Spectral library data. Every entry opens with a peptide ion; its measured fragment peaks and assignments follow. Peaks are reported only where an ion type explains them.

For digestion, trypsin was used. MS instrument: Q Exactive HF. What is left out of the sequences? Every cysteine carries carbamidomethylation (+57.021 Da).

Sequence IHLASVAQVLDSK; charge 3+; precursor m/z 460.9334
101.071 (I=33) Q immonium
101.107 (I=4) K immonium
110.072 (I=25) H immonium
129.102 (I=50) y1-H2O
130.086 (I=19) y1-NH3
143.117 (I=6) int(VA-CO)
147.112 (I=32) y1
171.112 (I=5) int(VA)
185.128 (I=4) int(LA)
185.165 (I=4) int(VL-CO)
187.107 (I=4) int(SV)
200.102 (I=16) int(AQ)
200.139 (I=7) int(QV-CO)
201.123 (I=7) int(LD-CO)
213.159 (I=4) int(VL)
216.133 (I=12) y2-H2O
223.155 (I=10) a2
228.134 (I=6) int(QV)
229.117 (I=13) int(LD)
234.145 (I=100) y2
251.150 (I=62) b2
299.170 (I=5) int(VAQ)
322.185 (I=7) int(HLA)
336.188 (I=6) y6-H2O(2+)
349.170 (I=42) y3
350.178 (I=13) y3 iso1
364.234 (I=29) b3
435.269 (I=15) b4
444.242 (I=6) y4-H2O
504.292 (I=29) b5-H2O
522.300 (I=24) b5
561.322 (I=41) y5
603.359 (I=30) b6-H2O
621.370 (I=27) b6
672.356 (I=21) y6-NH3
674.391 (I=4) b7-H2O
689.381 (I=4) y6
692.401 (I=13) b7
760.412 (I=5) y7
Reliability: 0.99

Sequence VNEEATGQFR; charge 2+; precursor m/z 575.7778
84.045 (I=61) E-H2O immonium
87.056 (I=12) N immonium
101.071 (I=67) Q immonium
102.055 (I=12) E immonium
120.081 (I=25) F immonium
175.119 (I=45) y1
197.092 (I=16) b2-NH3
214.117 (I=53) b2
326.134 (I=8) b3-NH3
507.263 (I=44) y4
608.311 (I=39) y5
679.351 (I=100) y6
808.397 (I=54) y7
937.433 (I=51) y8
1051.487 (I=11) y9
Reliability: 0.99

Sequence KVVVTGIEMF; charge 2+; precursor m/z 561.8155
84.045 (I=6) E-H2O immonium
84.081 (I=24) K-NH3 immonium
86.097 (I=100) L/I immonium
102.055 (I=6) E immonium
104.053 (I=43) M immonium
120.081 (I=55) F immonium
143.118 (I=4) int(GI-CO)
166.086 (I=39) y1
171.113 (I=4) int(GI)
173.128 (I=11) int(VT-CO)
201.124 (I=4) int(VT)
297.126 (I=11) y2
300.156 (I=4) int(GIE)
327.240 (I=4) b3
371.231 (I=4) int(VTGI)
401.205 (I=5) int(TGIE)
426.309 (I=3) b4
584.371 (I=4) b6
669.460 (I=4) a7
697.462 (I=5) b7
826.500 (I=6) b8
Reliability: 0.99